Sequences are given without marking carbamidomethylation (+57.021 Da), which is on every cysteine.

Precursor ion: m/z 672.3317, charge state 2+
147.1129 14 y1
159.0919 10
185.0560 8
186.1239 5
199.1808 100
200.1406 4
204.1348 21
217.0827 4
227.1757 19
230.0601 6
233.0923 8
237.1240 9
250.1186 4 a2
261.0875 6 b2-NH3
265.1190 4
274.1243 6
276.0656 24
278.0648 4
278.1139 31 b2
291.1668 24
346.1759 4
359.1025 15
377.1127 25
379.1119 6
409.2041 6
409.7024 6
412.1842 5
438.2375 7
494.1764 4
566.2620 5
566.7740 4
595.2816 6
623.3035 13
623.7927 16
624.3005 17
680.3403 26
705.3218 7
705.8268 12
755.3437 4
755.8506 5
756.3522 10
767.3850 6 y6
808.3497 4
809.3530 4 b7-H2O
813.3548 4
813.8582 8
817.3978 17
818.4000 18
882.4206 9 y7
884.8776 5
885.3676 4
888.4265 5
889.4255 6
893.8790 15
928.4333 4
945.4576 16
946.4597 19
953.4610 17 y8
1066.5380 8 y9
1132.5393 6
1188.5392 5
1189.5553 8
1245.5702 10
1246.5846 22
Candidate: YNIADSYEQLK (0.90)
Molecular formula: C60H90N14O21
Monoisotopic mass: 1342.6405 Da
Neutral mass: 1342.649 Da
Looks chimeric with: IICDTYGGWGAHGGGAFSGK (3+), giving 204.13 [y2] | 227.18 [b2] | 291.17 [y3] | 438.24 [y4] | 680.34 [y8] | 817.40 [y9] | 888.43 [y10] | 945.46 [y11] | 1245.57 [y14]

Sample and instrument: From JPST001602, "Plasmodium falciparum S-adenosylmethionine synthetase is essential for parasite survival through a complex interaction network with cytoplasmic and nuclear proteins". Sample conditions: organism: Plasmodium falciparum; strain: NF54; extract: streptavidin pull-down of biotinylated proteins; method: nanoLC-MS/MS Orbitrap Exploris 480 DDA positive mode. Enzyme: trypsin. Peptides were fragmented with HCD.